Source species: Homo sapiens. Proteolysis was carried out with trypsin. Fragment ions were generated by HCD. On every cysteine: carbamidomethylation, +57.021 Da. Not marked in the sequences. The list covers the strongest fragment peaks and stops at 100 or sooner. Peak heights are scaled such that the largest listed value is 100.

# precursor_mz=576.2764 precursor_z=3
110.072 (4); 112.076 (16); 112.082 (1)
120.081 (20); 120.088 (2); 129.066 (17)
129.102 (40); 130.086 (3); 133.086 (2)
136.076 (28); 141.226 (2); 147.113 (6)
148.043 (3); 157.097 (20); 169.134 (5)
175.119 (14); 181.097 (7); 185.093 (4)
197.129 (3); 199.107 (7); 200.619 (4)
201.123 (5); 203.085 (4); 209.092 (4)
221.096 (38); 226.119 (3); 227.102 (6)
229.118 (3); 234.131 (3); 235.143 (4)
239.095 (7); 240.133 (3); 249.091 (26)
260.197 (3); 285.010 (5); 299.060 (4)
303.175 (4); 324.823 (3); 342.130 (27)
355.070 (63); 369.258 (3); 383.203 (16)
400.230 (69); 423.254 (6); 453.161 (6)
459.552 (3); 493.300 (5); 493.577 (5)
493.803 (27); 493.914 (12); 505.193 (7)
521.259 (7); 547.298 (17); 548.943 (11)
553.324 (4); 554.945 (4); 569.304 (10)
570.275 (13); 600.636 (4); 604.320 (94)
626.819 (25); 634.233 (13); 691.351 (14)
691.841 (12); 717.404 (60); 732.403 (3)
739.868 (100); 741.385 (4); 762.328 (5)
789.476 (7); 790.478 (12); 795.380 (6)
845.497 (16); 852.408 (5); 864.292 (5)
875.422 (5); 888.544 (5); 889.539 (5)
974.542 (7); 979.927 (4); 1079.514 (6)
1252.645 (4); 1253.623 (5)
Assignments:
m/z 739.868: y13(2+)
m/z 604.320: y6
m/z 400.230: y4
m/z 717.404: y7
m/z 221.096: a2
m/z 136.076: imm. Y
m/z 342.130: internal-PED
m/z 249.091: b2
m/z 626.819: y11(2+)
m/z 120.081: imm. F
m/z 129.066: internal-GA
m/z 547.298: y5
m/z 845.497: y8
m/z 383.203: y4-17
m/z 175.119: y1
m/z 634.233: internal-PEDYE
m/z 570.275: p-18(3+)
m/z 569.304: y10(2+)
m/z 181.097: internal-TP-18
m/z 505.193: internal-PEDY
m/z 974.542: y9
m/z 199.107: internal-TP
m/z 227.102: internal-PE
m/z 423.254: y8(2+)
m/z 493.577: y13(3+)
m/z 762.328: internal-PEDYEK
m/z 209.092: internal-PE-18
m/z 554.945: p-64(3+)
m/z 200.619: y4(2+)
m/z 303.175: y3
m/z 185.093: b2-64
m/z 226.119: internal-PGA
Ranking:
1. M[Oxidation]TPEDYEKLGFPGAR, 0.99
Chemical formula: C76H115N19O25S | Backbone bonds with an ion: 11 of 14 | Species: Homo sapiens | Neutral mass: 1725.807 Da